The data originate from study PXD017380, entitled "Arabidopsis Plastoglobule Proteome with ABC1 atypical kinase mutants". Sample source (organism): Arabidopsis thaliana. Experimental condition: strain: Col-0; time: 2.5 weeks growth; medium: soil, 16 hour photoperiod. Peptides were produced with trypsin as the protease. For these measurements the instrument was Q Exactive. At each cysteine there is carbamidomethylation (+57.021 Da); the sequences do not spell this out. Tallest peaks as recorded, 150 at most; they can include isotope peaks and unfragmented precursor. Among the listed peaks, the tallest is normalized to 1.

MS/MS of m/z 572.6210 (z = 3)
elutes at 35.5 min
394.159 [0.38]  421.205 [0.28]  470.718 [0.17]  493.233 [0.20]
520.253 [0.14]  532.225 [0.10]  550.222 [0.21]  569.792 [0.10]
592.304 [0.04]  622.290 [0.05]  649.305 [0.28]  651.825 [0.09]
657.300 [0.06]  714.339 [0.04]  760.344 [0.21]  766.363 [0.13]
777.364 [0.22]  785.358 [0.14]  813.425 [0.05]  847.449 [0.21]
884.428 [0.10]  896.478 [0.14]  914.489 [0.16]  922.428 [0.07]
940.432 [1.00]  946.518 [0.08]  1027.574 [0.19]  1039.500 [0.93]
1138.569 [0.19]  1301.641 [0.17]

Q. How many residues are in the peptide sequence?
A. Residues: 15.

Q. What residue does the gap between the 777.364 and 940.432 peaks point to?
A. Taking the difference yields 163.068, in agreement with tyrosine (Y), residue mass 163.063.

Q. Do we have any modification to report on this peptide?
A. No, none to report.

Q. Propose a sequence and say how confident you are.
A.
1. AITEYVVYQVEHGAH [99%]

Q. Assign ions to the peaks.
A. y6 = 649.305, y7 = 777.364, y8 = 940.432, y8++ = 470.718, y9 = 1039.500, y9++ = 520.253, y10 = 1138.569, y10++ = 569.792, y11 = 1301.641, y13++ = 766.363, y5-H2O = 532.225, y7-NH3 = 760.344, y8-H2O = 922.428, int. TEYV = 493.233

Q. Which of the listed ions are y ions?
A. y6, y7, y8, y9, y10, y11 and y13.